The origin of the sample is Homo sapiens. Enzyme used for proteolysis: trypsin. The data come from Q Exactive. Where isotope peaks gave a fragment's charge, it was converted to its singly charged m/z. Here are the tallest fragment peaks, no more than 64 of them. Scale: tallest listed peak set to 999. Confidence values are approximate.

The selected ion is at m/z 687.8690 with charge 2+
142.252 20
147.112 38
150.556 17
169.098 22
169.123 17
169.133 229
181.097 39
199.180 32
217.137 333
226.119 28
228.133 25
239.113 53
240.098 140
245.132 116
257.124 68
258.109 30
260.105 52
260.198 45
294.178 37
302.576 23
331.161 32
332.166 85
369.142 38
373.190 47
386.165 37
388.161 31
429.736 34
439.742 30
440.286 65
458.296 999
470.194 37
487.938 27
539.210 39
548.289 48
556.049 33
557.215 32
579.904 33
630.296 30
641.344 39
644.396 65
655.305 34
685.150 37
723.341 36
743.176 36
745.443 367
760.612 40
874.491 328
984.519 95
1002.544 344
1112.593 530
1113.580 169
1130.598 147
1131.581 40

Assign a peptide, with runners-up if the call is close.
IMQQETSVPTLK
Confidence in the match: 99%

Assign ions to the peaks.
147.11 → y(1)
217.14 → a(2)
240.10 → internal QE-H2O
245.13 → b(2)
257.12 → internal QQ
258.11 → internal QE
260.11 → internal MQ
260.20 → y(2)
373.19 → b(3)
386.17 → internal QQE
388.16 → internal MQQ
440.29 → y(4)-H2O
458.30 → y(4)
630.30 → b(5)
644.40 → y(6)
745.44 → y(7)
874.49 → y(8)
984.52 → y(9)-H2O
1002.54 → y(9)
1112.59 → y(10)-H2O
1113.58 → y(10)-NH3
1130.60 → y(10)

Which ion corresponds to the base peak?
m/z 458.296: y(4), the last 4 residues (PTLK), charge 1+.